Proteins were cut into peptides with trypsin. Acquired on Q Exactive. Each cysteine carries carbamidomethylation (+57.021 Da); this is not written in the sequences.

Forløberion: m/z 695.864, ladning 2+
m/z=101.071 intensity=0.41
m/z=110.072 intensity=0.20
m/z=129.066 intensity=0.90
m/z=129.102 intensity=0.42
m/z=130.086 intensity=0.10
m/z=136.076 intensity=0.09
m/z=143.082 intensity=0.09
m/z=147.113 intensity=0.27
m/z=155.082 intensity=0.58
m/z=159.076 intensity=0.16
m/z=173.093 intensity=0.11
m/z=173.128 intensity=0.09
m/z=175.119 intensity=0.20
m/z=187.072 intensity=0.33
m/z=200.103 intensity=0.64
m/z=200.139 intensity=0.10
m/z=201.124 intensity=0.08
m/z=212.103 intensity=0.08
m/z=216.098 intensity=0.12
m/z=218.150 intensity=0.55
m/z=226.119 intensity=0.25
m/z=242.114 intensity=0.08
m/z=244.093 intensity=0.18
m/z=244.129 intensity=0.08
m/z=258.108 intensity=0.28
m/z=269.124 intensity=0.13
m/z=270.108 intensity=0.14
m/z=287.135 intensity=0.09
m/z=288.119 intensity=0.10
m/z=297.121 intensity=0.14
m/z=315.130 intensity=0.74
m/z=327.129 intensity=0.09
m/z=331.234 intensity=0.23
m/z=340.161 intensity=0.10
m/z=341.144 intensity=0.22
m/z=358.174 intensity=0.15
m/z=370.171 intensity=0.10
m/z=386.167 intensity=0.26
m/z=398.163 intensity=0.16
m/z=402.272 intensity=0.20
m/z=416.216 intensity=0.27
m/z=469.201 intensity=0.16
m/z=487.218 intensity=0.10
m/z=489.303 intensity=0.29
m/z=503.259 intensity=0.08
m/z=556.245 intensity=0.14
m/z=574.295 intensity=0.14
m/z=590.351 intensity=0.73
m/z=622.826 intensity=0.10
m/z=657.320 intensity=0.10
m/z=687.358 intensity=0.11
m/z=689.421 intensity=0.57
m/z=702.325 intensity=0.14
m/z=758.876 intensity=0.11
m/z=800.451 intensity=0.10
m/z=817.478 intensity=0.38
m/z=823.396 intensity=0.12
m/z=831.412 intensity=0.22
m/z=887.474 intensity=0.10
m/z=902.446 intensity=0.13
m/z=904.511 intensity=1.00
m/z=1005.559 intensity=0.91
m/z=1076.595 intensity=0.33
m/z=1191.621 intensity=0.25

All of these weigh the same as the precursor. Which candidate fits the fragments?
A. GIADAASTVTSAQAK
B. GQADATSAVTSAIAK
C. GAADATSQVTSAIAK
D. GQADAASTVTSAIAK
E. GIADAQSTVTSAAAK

Selected: C, GAADATSQVTSAIAK. b and y ions that find a matching peak: 2 for A, 7 for B, 17 for C, 7 for D and 2 for E.

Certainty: high, 99%
Marked peaks: 147.113: y1 +K, 218.150: y2 +A, 331.234: y3 +I, 402.272: y4 +A, 489.303: y5 +S, 590.351: y6 +T, 689.421: y7 +V, 817.478: y8 +Q, 904.511: y9 +S, 1005.559: y10 +T, 1076.595: y11 +A, 1191.621: y12 +D, 129.066: b2 +GA, 200.103: b3 +A, 315.130: b4 +D, 386.167: b5 +A, 487.218: b6 +T, 129.102: y1-H2O, 130.086: y1-NH3, 200.139: y2-H2O, 201.124: y2-NH3, 800.451: y8-NH3, 622.826: y13-H2O 2+, 297.121: b4-H2O, 469.201: b6-H2O, 101.071: a2, 287.135: a4, 358.174: a5, 143.082: int(AA), 155.082: int(AT-H2O), 159.076: int(SA), 173.093: int(AT), 187.072: int(AD), 216.098: int(SQ), 258.108: int(AAD), 270.108: int(DAT-H2O), 288.119: int(DAT), 416.216: int(TSQV)